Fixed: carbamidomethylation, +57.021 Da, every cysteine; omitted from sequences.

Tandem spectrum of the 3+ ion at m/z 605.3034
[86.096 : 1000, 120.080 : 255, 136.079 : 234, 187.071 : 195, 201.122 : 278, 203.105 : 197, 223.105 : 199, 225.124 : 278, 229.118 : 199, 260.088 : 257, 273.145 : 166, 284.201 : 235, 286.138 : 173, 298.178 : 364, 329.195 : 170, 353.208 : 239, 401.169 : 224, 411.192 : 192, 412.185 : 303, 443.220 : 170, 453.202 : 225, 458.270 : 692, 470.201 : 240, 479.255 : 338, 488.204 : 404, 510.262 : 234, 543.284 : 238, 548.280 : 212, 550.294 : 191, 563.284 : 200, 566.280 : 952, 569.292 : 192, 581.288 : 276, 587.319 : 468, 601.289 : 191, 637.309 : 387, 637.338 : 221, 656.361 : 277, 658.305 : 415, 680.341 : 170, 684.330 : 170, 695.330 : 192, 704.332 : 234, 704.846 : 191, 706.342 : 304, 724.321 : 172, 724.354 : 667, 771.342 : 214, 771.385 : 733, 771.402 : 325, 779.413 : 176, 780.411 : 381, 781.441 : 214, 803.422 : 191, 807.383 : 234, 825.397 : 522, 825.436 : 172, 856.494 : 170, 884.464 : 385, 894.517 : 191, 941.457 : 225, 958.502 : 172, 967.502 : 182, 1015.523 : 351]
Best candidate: [-17.0265]-QLGEVAAFGGSNIEPSVR, good, 90%
PTMs: cyclisation to pyroglutamate on the N-terminus; Elemental formula: C79H124N22O27; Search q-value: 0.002
Assignments: 86.096 Imm-L/I, 120.080 Imm-F, 225.124 b2, 411.192 b4, 458.270 y4, 510.262 b5, 563.284 b6-H2O, 581.288 b6, 587.319 y5, 884.464 y8-NH3, 941.457 y9-NH3, 958.502 y9, 1015.523 y10

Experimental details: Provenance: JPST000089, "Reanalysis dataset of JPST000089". Sample species: Homo sapiens. Protease for the digest: trypsin. Analysis was carried out on TripleTOF 5600.